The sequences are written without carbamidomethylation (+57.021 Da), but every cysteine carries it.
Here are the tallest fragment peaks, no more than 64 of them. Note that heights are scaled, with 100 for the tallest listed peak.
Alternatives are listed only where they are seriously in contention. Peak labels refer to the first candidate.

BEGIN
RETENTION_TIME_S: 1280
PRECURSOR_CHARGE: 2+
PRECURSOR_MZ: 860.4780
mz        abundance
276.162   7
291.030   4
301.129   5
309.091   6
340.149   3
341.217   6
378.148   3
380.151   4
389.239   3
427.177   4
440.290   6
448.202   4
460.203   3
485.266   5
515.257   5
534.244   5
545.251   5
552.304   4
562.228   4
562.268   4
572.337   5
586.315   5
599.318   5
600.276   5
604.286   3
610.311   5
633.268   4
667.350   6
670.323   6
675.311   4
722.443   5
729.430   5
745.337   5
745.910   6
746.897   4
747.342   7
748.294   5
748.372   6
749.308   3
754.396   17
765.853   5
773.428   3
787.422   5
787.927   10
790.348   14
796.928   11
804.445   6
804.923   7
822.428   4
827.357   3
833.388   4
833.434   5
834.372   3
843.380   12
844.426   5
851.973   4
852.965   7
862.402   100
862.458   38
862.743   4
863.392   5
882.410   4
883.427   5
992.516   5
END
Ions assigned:
389.239,y3
552.304,y4
754.396,y12(2+)
341.217,b3
440.290,b4
787.422,b13(2+)
851.973,p-NH3(2+)
787.927,b13(2+) M+1
Best candidate: LVQVEKDKVEYLEK
P(correct): 90%
Molecular formula: C78H130N18O25; Error: -2.3 ppm; Intensity explained: 12%; Bonds covered: 6 of 13; Observed mass: 1718.941 Da; Residues whose order the peaks leave open: L1-V2, E5-E10, L12-E13

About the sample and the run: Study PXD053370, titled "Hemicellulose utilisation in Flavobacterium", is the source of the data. The sample analysed here came from Flavobacterium sp. F52. Recorded for this sample: strain: DSM2064 (UW101); material: whole cells; medium: minimal A medium with glucose. Digestion of the proteins employed trypsin. MS/MS acquired on Orbitrap Fusion.